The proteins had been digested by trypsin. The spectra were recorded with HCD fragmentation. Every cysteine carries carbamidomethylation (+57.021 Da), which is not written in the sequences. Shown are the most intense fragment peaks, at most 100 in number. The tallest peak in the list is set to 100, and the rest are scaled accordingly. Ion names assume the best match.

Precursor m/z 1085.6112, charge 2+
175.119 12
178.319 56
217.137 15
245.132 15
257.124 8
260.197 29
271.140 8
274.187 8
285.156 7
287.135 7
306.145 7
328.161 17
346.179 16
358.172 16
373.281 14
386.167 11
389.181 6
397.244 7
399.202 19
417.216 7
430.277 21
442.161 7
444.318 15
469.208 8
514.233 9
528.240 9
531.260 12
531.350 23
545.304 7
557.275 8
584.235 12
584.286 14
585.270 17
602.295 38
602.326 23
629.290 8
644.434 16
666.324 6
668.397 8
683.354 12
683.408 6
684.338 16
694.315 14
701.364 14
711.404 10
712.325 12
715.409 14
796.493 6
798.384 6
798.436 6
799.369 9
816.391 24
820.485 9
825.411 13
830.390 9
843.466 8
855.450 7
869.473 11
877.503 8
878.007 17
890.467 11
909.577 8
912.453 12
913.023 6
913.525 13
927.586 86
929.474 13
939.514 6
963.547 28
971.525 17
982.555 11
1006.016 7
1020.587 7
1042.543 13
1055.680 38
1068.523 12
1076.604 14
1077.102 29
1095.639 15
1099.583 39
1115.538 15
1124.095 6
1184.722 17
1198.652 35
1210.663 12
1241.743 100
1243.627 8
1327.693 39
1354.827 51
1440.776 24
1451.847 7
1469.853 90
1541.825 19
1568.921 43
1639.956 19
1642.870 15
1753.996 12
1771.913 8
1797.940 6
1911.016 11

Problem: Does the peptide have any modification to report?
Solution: No, none.

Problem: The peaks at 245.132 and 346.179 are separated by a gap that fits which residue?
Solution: A difference of 101.047 is observed; it matches threonine (T), residue mass 101.048.

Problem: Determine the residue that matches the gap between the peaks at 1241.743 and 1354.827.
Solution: The residue matching the gap of 113.084 is leucine or isoleucine (L/I), residue mass 113.084.

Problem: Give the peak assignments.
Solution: [(260.197, "y2 +LK"), (373.281, "y3 +I"), (444.318, "y4 +A"), (531.350, "y5 +S"), (644.434, "y6 +L"), (927.586, "y9 +PSV"), (1055.680, "y10 +K"), (1184.722, "y11 +E"), (1241.743, "y12 +G"), (1354.827, "y13 +L"), (1469.853, "y14 +D"), (1568.921, "y15 +V"), (1639.956, "y16 +A"), (820.485, "y16^2"), (1753.996, "y17 +N"), (877.503, "y17^2"), (913.023, "y18^2 +A"), (963.547, "y19^2 +T"), (245.132, "b2 +ML"), (346.179, "b3 +T"), (417.216, "b4 +A"), (531.260, "b5 +N"), (602.295, "b6 +A"), (701.364, "b7 +V"), (816.391, "b8 +D"), (929.474, "b9 +L"), (1115.538, "b11 +GE"), (1243.627, "b12 +K"), (1797.940, "b18"), (1911.016, "b19 +I"), (909.577, "y9-H2O"), (1451.847, "y14-H2O"), (399.202, "b4-H2O"), (514.233, "b5-NH3"), (584.286, "b6-H2O"), (585.270, "b6-NH3"), (683.354, "b7-H2O"), (684.338, "b7-NH3"), (798.384, "b8-H2O"), (799.369, "b8-NH3"), (912.453, "b9-NH3"), (890.467, "b18-H2O^2"), (217.137, "a2"), (1076.604, "prec-H2O^2"), (1077.102, "prec-NH3^2"), (257.124, "internal ANA"), (285.156, "internal NAV"), (287.135, "internal TAN"), (358.172, "internal TANA"), (397.244, "internal PSVL"), (878.007, "y17^2 13C")]

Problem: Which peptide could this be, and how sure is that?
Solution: MLTANAVDLGEKPSVLSAILK - 0.99

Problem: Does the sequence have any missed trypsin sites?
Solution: The peptide contains none.

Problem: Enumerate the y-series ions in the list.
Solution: y2, y3, y4, y5, y6, y9, y10, y11, y12, y13, y14, y15, y16, y17, y18 and y19.

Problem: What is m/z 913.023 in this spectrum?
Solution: The m/z 913.023 peak is y18^2, meaning the last 18 residues (ANAVDLGEKPSVLSAILK), charge 2+.

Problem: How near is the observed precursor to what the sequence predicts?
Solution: Against the calculated m/z of 1085.6112, the error is 0.0 ppm.